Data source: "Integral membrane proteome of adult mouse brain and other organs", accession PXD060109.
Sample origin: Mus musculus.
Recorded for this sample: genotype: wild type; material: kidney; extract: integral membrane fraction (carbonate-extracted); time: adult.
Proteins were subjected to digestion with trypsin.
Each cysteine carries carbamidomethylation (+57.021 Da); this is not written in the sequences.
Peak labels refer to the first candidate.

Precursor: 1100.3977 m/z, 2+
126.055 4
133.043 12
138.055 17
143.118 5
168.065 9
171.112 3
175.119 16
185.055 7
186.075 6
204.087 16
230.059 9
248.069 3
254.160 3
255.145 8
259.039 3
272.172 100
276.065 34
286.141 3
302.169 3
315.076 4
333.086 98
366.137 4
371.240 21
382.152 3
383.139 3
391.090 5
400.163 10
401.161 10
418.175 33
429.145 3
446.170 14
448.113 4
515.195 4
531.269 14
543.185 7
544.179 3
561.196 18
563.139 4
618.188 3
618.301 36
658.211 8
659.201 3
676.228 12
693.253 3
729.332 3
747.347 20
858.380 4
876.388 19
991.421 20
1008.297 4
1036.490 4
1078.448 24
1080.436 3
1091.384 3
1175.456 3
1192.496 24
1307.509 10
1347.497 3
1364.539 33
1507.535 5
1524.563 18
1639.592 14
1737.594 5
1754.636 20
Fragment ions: 133.043 a1 | 143.118 internal GI-CO | 171.112 internal GI | 175.119 y1 | 248.069 a2 | 254.160 y2-H2O | 255.145 y2-NH3 | 272.172 y2 | 276.065 b2 | 286.141 internal DGI | 315.076 b3-H2O | 333.086 b3 | 371.240 y3 | 391.090 internal DDC | 418.175 a4 | 446.170 b4 | 448.113 internal DDCG | 531.269 y4 | 543.185 b5-H2O | 561.196 b5 | 618.301 y5 | 658.211 b6-H2O | 676.228 b6 | 729.332 y6-H2O | 747.347 y6 | 858.380 y7-H2O | 876.388 y7 | 991.421 y8 | 1008.297 b9 | 1078.448 y9 | 1091.384 precursor-H2O^2+ | 1175.456 y10-NH3 | 1192.496 y10 | 1307.509 y11 | 1347.497 y12-NH3 | 1364.539 y12 | 1507.535 y13-NH3 | 1524.563 y13 | 1639.592 y14 | 1737.594 y15-NH3 | 1754.636 y15
Peptide matches:
  CDGIDDCGDNSDEESCVPR, secure, 99%
Modified residues: only the fixed ones; Calculated monoisotopic mass: 2198.7787 Da; Explained intensity: 84%; From protein: Low-density lipoprotein receptor-related protein 2 (Lrp2, A2ARV4); Location: 3741-3759; Protein's organism: Mus musculus; Order not shown by the fragments: C1-D2